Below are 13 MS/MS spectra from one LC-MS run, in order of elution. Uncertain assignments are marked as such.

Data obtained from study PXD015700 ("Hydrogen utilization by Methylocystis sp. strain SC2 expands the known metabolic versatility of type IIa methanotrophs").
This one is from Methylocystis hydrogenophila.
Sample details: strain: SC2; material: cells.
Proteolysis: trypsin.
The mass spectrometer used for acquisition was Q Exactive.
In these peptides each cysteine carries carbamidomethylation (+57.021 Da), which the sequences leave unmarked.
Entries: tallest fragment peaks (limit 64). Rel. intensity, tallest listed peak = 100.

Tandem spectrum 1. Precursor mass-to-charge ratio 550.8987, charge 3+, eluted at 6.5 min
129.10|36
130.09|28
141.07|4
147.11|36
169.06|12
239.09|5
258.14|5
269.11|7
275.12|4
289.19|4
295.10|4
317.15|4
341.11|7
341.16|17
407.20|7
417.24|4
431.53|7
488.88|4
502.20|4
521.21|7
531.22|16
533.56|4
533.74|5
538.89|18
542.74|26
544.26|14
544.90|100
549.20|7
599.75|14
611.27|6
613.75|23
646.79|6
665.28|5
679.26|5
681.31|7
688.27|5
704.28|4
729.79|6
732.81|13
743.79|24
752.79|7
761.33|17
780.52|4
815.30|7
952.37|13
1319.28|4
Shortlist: no confident match
Measured neutral mass: 1649.674 Da

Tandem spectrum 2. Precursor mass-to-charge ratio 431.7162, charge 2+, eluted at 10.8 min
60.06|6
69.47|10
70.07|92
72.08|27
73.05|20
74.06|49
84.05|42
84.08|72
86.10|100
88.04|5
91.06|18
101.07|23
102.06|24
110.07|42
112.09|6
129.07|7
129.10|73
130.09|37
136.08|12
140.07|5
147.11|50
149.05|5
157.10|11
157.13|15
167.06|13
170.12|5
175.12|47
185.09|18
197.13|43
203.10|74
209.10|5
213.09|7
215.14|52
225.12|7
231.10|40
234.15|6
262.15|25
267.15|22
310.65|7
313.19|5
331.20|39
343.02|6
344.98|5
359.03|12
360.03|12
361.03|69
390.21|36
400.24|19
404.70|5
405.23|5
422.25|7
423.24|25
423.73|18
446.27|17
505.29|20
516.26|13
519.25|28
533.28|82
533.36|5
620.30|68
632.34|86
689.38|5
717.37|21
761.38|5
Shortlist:
#1 TEGETAVR (prob. 65%)
#2 ELTEQSR (prob. 10%)
#3 another sequence or form (prob. 25%)
Different peptides fit this precursor.
Measured neutral mass: 861.418 Da
Annotation, assuming the first: 632.34 is y6; 203.10 is a2; 74.06 is a1; 175.12 is y1; 84.05 is immonium E-H2O; 231.10 is b2; 72.08 is immonium V; 102.06 is immonium E; 446.27 is y4; 213.09 is b2-H2O; 112.09 is immonium R-NH3; 761.38 is y7

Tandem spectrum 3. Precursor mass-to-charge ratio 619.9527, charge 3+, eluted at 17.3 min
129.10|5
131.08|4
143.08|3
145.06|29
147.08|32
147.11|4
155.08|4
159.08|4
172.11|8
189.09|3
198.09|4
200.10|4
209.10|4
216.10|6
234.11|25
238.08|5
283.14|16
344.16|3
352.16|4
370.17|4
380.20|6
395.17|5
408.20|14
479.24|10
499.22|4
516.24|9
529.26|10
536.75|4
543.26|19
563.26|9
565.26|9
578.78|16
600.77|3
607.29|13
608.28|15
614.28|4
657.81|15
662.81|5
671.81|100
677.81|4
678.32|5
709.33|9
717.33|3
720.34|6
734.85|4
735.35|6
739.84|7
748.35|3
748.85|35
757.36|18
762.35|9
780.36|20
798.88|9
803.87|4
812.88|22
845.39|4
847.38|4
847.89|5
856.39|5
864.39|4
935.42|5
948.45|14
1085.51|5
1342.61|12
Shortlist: none found
Measured neutral mass: 1856.836 Da

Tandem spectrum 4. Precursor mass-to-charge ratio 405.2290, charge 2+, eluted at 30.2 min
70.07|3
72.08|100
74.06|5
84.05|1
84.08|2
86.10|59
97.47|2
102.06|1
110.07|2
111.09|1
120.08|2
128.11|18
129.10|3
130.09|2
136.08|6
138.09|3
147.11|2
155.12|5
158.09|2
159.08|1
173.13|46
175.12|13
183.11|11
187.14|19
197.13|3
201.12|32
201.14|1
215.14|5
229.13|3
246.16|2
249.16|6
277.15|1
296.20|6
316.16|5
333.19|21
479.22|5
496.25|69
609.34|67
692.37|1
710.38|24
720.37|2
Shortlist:
#1 VTIYSAR (prob. 90%)
PTMs: none
Chemical formula: C36H60N10O11
Calculated mass: 808.4443 Da
Precursor mass error: -1.1 ppm
Measured neutral mass: 808.443 Da
Annotation: 72.08 is immonium V; 496.25 is y4; 609.34 is y5; 86.10 is immonium L/I; 173.13 is a2; 201.12 is b2; 710.38 is y6; 333.19 is y3; 187.14 is internal TI-CO; 175.12 is y1; 183.11 is b2-H2O; 249.16 is internal IY-CO; 136.08 is immonium Y; 296.20 is b3-H2O; 215.14 is internal TI; 316.16 is y3-NH3; 74.06 is immonium T; 479.22 is y4-NH3; 197.13 is internal TI-H2O; 229.13 is y2-NH3; 246.16 is y2; 158.09 is y1-NH3; 277.15 is internal IY; 692.37 is y6-H2O; 159.08 is internal SA

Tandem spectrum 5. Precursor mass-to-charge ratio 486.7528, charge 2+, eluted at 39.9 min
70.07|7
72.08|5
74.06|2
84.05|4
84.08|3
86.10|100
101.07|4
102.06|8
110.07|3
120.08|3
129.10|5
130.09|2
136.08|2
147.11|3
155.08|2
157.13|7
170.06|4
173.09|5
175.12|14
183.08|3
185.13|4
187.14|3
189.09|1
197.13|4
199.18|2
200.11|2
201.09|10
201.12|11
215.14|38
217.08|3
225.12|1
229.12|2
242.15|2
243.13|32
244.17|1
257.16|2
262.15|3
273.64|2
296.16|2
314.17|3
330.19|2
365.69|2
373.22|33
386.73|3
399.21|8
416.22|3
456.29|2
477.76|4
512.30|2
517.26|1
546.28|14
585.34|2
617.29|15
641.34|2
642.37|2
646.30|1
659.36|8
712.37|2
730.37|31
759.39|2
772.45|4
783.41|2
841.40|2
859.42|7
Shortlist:
#1 LEIEDPTR (prob. 75%)
#2 another sequence or form (prob. 25%)
Measured neutral mass: 971.491 Da
Annotation: 86.10 is immonium L/I; 215.14 is a2; 373.22 is y3; 243.13 is b2; 730.37 is y6; 617.29 is y5; 175.12 is y1; 102.06 is immonium E; 859.42 is y7; 70.07 is immonium P; 84.05 is immonium E-H2O; 74.06 is immonium T; 841.40 is y7-H2O; 365.69 is y6(2+); 225.12 is b2-H2O

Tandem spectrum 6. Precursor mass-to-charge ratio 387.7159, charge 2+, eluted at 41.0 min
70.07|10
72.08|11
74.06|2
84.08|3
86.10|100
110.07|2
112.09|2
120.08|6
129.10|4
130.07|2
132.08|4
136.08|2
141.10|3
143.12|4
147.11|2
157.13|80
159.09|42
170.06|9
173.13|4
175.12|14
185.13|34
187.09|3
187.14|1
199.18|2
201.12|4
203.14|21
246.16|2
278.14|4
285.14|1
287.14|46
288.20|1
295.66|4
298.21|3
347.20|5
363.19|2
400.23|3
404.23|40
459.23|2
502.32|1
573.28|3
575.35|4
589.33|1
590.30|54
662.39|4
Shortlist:
#1 ALWGTAR (prob. 80%)
#2 another sequence or form (prob. 20%)
Measured neutral mass: 773.417 Da
Annotation: 86.10 is immonium L/I; 157.13 is a2; 590.30 is y5; 287.14 is y5-NH3(2+); 159.09 is immonium W; 404.23 is y4; 185.13 is b2; 175.12 is y1; 347.20 is y3; 295.66 is y5(2+); 573.28 is y5-NH3; 74.06 is immonium T; 112.09 is immonium R-NH3; 246.16 is y2

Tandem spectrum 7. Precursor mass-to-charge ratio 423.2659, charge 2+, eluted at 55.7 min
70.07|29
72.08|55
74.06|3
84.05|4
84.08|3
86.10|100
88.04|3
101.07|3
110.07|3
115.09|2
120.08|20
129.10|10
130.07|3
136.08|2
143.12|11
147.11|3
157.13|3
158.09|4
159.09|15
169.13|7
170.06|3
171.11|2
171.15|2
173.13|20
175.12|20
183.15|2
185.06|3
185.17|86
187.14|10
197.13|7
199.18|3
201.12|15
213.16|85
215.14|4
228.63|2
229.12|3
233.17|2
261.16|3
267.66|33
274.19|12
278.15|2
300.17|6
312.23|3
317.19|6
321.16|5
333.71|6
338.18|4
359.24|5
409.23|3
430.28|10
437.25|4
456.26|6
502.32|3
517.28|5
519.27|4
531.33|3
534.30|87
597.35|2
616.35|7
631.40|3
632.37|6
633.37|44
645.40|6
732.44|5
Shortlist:
#1 IVVPYVR (prob. 70%)
#2 another sequence or form (prob. 30%)
Measured neutral mass: 844.517 Da
Annotation: 86.10 is immonium L/I; 534.30 is y4; 185.17 is a2; 213.16 is b2; 72.08 is immonium V; 633.37 is y5; 267.66 is y4(2+); 70.07 is immonium P; 175.12 is y1; 274.19 is y2; 169.13 is internal VP-CO; 197.13 is internal VP; 616.35 is y5-NH3; 317.19 is y5(2+); 517.28 is y4-NH3; 732.44 is y6; 437.25 is y3; 158.09 is y1-NH3; 312.23 is b3; 136.08 is immonium Y

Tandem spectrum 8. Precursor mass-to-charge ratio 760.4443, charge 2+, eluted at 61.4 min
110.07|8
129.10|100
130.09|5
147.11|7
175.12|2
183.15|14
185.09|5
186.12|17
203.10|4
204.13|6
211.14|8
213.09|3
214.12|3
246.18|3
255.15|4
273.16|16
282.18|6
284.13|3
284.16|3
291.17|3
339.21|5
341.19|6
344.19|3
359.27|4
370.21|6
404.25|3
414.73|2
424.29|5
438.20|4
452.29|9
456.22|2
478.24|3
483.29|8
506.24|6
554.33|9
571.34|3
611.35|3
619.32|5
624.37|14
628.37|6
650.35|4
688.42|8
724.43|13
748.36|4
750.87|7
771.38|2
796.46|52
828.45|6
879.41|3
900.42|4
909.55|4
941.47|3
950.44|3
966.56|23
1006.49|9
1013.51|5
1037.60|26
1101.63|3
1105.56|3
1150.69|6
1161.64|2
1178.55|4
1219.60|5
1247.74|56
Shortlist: unassigned
Measured neutral mass: 1518.874 Da
A peptide near this m/z would explain some peaks: TTVNVNEEMVLSGK/2 at m/z 760.89, with 147.11 is y1; 203.10 is b2; 204.13 is y2; 291.17 is y3; 404.25 is y4; 1006.49 is y9; 1105.56 is y10; 1219.60 is y11

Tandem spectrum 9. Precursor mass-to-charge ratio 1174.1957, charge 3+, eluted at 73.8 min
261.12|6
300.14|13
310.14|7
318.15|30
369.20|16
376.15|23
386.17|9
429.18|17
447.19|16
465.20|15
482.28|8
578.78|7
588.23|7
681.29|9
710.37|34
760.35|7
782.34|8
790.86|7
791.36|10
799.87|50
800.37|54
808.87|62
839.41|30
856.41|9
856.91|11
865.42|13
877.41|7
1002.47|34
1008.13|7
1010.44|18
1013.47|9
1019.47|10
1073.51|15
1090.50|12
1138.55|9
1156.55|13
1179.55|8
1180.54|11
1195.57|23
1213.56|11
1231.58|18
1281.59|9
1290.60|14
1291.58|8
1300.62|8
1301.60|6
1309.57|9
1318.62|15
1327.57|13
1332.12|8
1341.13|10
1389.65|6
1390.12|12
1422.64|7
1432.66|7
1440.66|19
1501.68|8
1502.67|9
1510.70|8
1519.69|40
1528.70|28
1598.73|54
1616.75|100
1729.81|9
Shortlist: unassigned
Measured neutral mass: 3519.565 Da

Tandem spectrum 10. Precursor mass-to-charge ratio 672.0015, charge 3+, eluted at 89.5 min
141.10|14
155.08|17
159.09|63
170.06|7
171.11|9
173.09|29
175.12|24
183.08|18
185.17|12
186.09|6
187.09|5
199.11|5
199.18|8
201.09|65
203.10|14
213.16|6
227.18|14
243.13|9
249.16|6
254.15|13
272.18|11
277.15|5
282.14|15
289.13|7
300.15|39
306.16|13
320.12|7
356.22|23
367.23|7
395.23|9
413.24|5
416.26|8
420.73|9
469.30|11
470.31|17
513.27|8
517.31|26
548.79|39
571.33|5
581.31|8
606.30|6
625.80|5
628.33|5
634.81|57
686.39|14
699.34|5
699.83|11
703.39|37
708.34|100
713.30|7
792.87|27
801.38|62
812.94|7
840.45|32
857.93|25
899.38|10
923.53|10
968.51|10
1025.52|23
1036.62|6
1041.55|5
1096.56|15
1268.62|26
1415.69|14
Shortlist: unidentified
Measured neutral mass: 2012.983 Da

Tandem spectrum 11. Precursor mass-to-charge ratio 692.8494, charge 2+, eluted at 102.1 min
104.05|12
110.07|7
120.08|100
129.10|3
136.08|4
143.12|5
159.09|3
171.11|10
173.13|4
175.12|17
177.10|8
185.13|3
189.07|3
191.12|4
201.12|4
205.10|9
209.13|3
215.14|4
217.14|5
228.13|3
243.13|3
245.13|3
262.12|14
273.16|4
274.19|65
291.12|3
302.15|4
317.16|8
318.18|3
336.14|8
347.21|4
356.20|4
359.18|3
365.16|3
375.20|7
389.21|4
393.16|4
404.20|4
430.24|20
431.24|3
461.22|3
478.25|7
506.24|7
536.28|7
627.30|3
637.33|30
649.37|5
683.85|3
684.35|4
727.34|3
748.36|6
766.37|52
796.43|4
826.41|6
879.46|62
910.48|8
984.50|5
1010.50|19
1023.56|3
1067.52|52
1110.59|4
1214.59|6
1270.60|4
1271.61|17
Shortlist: unknown
Measured neutral mass: 1383.684 Da

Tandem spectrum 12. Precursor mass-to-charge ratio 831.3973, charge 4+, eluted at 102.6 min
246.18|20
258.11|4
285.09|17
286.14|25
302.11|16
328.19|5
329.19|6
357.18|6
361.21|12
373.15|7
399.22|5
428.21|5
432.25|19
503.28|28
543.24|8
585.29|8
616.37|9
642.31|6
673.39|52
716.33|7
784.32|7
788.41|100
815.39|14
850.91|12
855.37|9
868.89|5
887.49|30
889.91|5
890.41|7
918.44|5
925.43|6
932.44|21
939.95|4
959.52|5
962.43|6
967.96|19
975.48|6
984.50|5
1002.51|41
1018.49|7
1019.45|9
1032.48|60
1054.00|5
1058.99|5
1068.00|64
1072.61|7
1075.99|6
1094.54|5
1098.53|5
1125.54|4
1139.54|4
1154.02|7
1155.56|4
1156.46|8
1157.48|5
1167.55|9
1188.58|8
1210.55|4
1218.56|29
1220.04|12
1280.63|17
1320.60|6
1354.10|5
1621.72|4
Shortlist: not identified
Measured neutral mass: 3321.560 Da

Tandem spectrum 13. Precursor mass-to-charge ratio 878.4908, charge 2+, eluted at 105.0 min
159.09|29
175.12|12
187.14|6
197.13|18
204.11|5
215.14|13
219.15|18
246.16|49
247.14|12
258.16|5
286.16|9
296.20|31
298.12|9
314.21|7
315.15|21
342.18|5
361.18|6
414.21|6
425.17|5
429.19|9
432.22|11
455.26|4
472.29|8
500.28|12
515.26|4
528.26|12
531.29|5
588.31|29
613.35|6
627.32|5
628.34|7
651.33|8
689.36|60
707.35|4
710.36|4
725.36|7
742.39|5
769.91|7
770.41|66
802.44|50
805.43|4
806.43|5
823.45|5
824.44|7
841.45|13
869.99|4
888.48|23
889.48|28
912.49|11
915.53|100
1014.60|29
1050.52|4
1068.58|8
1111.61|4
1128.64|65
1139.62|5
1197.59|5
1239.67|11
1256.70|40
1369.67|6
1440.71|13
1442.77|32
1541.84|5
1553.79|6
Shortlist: no confident match
Measured neutral mass: 1754.967 Da